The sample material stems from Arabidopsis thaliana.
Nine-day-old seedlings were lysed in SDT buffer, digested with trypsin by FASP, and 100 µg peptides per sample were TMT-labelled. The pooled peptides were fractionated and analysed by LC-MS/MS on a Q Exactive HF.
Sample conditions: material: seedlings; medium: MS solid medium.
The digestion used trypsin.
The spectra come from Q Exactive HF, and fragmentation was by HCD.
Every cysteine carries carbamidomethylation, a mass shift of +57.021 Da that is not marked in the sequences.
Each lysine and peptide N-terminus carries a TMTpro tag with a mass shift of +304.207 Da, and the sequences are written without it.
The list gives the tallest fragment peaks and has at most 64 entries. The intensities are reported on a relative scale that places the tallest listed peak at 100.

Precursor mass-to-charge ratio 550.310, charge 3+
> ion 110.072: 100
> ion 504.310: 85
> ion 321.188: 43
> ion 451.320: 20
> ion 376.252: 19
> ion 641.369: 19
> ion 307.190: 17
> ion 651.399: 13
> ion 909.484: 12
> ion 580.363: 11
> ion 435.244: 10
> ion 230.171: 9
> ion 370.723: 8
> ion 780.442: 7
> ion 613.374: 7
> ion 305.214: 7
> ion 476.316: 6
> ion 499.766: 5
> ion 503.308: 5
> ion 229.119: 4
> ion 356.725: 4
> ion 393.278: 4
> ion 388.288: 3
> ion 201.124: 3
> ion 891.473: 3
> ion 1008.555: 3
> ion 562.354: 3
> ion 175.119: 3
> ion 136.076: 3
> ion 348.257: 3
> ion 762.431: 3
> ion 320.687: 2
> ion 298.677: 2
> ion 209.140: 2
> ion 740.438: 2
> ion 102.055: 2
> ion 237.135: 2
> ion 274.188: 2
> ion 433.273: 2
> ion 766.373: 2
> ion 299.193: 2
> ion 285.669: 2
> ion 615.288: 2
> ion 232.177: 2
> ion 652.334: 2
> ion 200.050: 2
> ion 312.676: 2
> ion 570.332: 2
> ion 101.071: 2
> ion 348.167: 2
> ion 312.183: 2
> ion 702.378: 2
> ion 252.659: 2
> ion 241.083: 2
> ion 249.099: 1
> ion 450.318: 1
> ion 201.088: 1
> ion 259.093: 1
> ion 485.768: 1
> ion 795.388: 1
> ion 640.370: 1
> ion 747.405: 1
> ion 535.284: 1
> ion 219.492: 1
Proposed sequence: AQHVEEAEK
Estimated probability: 99%
Other candidates: none
Formula: C59[13C]14H119N15[15N]4O23; Monoisotopic mass: 1647.9077 Da; Share of listed intensity explained: 83%; Bond coverage: 8 of 8; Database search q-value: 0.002; Precursor neutral mass: 1647.908 Da; Termini: one end was not made by the enzyme
Ions assigned: imm(Q) 101.071 | imm(E) 102.055 | imm(H) 110.072 | EA internal 201.088 | VE-CO internal 201.124 | HV-CO internal 209.140 | VE internal 229.119 | HV internal 237.135 | EE-H2O internal 241.083 | EE internal 259.093 | intact tag 305.214 | b3-H2O++ 312.183 | b3-NH3++ 312.676 | b3++ 321.188 | a1 348.257 | b4++ 370.723 | b1 376.252 | b5++ 435.244 | y1 451.320 | a2 476.316 | b6++ 499.766 | b2 504.310 | b7++ 535.284 | y2-H2O 562.354 | y2 580.363 | a3 613.374 | b3 641.369 | y3 651.399 | b4 740.438 | y4-H2O 762.431 | y4 780.442 | y5-H2O 891.473 | y5 909.484 | y6 1008.555